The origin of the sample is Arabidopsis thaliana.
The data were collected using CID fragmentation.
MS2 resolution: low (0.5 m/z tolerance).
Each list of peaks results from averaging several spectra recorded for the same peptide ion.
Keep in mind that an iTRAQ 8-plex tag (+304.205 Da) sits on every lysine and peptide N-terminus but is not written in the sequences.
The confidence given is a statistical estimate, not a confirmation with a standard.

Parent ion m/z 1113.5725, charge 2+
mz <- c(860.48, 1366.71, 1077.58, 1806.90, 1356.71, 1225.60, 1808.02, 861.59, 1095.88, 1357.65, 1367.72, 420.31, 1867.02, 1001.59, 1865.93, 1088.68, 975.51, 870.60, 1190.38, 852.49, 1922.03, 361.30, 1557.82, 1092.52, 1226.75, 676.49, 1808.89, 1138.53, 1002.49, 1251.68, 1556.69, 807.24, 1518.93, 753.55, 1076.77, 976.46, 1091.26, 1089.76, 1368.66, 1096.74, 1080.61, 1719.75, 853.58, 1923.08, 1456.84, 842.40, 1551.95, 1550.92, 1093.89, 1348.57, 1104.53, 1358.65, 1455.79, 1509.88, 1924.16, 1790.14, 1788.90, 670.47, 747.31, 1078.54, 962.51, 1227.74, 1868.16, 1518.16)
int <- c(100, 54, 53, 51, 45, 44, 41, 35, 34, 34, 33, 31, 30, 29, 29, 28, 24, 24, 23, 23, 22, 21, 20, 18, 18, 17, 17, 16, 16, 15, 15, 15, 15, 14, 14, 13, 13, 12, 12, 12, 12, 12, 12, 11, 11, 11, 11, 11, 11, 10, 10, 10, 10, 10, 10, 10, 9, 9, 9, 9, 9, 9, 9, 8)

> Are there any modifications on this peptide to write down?
None.

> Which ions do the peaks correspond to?
361.30: y3 +SVR
676.49: y6 +SLD
747.31: y7 +A
860.48: y8 +L
975.51: y9 +D
1088.68: y10 +L
1225.60: y11 +H
1356.71: y12 +M
1455.79: y13 +V
1556.69: y14 +T
1719.75: y15 +Y
1806.90: y16 +S
420.31: b1 +D
670.47: b3 +SY
870.60: b5 +TV
1001.59: b6 +M
1138.53: b7 +H
1251.68: b8 +L
1366.71: b9 +D
1550.92: b11 +LA
1865.93: b14 +SLD
1788.90: y16-H2O
753.55: b4-H2O
852.49: b5-H2O
842.40: a5
1104.53: parent-H2O++
853.58: b5-H2O isotope
861.59: y8 isotope
976.46: y9 isotope
1002.49: b6 isotope
1089.76: y10 isotope
1226.75: y11 isotope
1357.65: y12 isotope
1367.72: b9 isotope
1456.84: y13 isotope
1551.95: b11 isotope
1808.02: y16 isotope
1867.02: b14 isotope

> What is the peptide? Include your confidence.
1. DSYTVMHLDLASLDSVR: 99%

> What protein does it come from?
Protochlorophyllide reductase A, chloroplastic (PORA, Q42536), residues 142 to 158; number of other genes with the same peptide: 1.

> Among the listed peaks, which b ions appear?
b1, b3, b5, b6, b7, b8, b9, b11 and b14.